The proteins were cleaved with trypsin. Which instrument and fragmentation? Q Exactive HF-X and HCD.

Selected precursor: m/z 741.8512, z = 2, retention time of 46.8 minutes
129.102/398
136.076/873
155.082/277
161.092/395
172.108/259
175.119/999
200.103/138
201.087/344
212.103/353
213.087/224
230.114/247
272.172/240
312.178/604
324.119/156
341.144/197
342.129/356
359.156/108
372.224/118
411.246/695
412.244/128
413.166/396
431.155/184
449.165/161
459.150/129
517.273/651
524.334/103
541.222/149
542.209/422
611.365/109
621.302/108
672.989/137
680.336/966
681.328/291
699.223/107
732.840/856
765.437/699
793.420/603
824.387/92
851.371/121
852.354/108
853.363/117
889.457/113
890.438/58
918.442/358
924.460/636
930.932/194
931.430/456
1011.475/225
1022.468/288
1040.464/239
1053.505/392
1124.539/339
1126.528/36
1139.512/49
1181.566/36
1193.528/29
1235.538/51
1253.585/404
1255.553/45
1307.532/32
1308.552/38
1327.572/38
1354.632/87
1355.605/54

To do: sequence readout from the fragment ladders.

Precursor neutral mass is 1481.688 Da (m/z 741.8512, charge state 2+).

y series, read from the C-terminus, starting from water plus a proton (19.018):
y1 175.119: +156.101 = R
y2 272.172: +97.053 = P
y? 517.273: +245.101 = a gap, perhaps M + N
y? 680.336: +163.063 = Y
y? 793.420: +113.084 = L/I
y? 924.460: +131.040 = M
y? 1053.505: +129.045 = E
y? 1124.539: +71.034 = A
y? 1253.585: +129.046 = E
y? 1354.632: +101.047 = T
Intact peptide (MH+) less the final y ion: 128.06 = Q

In the b series, reading runs from the N-terminus and begins at a proton (1.007):
b2 230.114: +229.107 = a gap, perhaps Q + T
b3 359.156: +129.042 = E

The steps fix QTEAEMLY[245.101]PR, where a mass stands for residues that they leave open. L = Leu or Ile.

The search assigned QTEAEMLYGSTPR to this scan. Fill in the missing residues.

245.101 Da is GST, whose residues add up to 245.101.
Its calculated mass is 1481.682 Da, and the precursor gives 1481.688.

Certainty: confident, 99%
Ion assignments: 136.076 Y immonium, 175.119 y1, 201.087 EA internal, 212.103 b2-H2O, 213.087 b2-NH3, 230.114 b2, 272.172 y2, 341.144 b3-H2O, 342.129 b3-NH3, 359.156 b3, 413.166 b4-NH3, 517.273 y5, 541.222 b5-H2O, 542.209 b5-NH3, 680.336 y6, 732.840 prec-H2O^2, 793.420 y7, 924.460 y8, 1053.505 y9, 1124.539 y10, 1253.585 y11, 1354.632 y12